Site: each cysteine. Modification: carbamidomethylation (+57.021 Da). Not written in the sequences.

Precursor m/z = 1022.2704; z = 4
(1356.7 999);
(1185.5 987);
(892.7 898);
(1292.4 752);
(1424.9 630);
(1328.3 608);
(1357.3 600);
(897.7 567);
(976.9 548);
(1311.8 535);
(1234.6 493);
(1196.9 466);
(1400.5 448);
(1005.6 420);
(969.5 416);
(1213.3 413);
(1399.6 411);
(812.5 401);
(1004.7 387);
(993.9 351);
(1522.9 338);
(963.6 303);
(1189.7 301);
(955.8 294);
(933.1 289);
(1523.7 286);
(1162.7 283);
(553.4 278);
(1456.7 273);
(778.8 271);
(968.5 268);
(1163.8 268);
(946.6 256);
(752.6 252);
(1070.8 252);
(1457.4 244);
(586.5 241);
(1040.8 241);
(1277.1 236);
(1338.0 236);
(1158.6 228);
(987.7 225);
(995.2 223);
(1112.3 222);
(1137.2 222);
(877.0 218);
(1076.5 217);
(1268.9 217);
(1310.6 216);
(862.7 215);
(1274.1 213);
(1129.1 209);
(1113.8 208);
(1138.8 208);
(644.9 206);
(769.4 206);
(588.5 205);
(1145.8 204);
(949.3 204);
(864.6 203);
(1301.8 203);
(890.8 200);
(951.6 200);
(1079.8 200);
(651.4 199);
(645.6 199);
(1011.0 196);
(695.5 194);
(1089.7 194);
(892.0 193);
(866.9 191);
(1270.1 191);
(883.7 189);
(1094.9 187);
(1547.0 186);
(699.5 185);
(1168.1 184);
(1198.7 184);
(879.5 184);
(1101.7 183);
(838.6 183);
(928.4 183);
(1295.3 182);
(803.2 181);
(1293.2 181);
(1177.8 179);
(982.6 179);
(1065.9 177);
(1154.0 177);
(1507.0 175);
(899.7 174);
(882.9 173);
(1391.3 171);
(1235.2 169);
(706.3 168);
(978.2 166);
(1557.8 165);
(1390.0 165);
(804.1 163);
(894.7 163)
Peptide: NVK[Label:13C(6)15N(2)]DNAIVLEAISGADVNDSTSAPVDDVDFTSEIGK[Label:13C(6)15N(2)]DIK[Label:13C(6)15N(2)]
Chance of being right: 0.75
Runners-up: something else, probability 0.25
Neutral mass: 4085.052 Da
Peak identities: 897.7 (y_16++), 1070.8 (y_20++), 1185.5 (y_22++), 1234.6 (y_23++), 1292.4 (y_24++), 1399.6 (y_27++), 588.5 (b_11++), 644.9 (b_12++), 1158.6 (b_11-NH3+), 752.6 (b_15++ or y_21+++)

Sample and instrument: Species sampled: Staphylococcus aureus subsp. aureus str. Newman. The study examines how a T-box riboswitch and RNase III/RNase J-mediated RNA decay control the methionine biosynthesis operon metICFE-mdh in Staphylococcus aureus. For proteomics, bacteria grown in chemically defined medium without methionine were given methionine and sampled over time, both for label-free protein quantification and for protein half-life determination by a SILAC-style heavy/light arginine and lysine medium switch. Digestion protease: trypsin. Peptide fragmentation: CID. The fragment scans are low resolution (about ±0.5 m/z).